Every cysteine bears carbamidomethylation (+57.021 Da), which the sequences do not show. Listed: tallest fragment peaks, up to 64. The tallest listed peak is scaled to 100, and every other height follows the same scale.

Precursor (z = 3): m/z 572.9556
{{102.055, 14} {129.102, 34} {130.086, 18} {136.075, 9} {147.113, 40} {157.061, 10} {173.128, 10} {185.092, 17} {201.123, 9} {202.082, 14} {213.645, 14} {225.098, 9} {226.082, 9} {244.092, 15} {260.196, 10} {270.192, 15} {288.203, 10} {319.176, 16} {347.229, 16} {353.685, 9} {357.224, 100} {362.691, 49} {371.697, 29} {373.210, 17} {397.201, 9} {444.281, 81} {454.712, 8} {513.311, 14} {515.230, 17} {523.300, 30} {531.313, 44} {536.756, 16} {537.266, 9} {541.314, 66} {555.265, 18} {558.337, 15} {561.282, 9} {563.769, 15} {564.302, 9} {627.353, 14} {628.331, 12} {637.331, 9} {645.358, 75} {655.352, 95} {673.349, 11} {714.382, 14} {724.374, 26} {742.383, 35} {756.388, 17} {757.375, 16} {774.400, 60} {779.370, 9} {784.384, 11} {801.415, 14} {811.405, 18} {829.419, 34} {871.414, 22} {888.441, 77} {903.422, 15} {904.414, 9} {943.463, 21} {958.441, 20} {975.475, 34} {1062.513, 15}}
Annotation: 147.113 is y1, 260.196 is y2, 347.229 is y3, 444.281 is y4, 531.313 is y5, 645.358 is y6, 774.400 is y7, 888.441 is y8, 975.475 is y9, 1062.513 is y10, 270.192 is b2, 357.224 is b3, 541.314 is b5, 655.352 is b6, 742.383 is b7, 371.697 is b7²⁺, 829.419 is b8, 943.463 is b9, 536.756 is b10²⁺, 129.102 is y1-H2O, 130.086 is y1-NH3, 627.353 is y6-H2O, 628.331 is y6-NH3, 756.388 is y7-H2O, 757.375 is y7-NH3, 871.414 is y8-NH3, 958.441 is y9-NH3, 523.300 is b5-H2O, 319.176 is b6-H2O²⁺, 724.374 is b7-H2O, 362.691 is b7-H2O²⁺, 811.405 is b8-H2O, 513.311 is a5, 173.128 is internal LS-CO, 185.092 is internal SP, 201.123 is internal LS, 202.082 is internal SN, 226.082 is internal NE-H2O, 244.092 is internal NE, 102.055 is Imm-E
Rank 1: RLSPSNSSNENSPSIK (very strong)
Matched intensity: 82%
Backbone bonds with an ion: 13 of 15
Precursor neutral mass: 1715.845 Da

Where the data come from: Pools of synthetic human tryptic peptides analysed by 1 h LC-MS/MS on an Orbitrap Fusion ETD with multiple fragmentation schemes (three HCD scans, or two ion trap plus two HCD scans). Sample conditions: run type: standard. The fragmentation method was HCD. Sample: chemically synthesised peptides.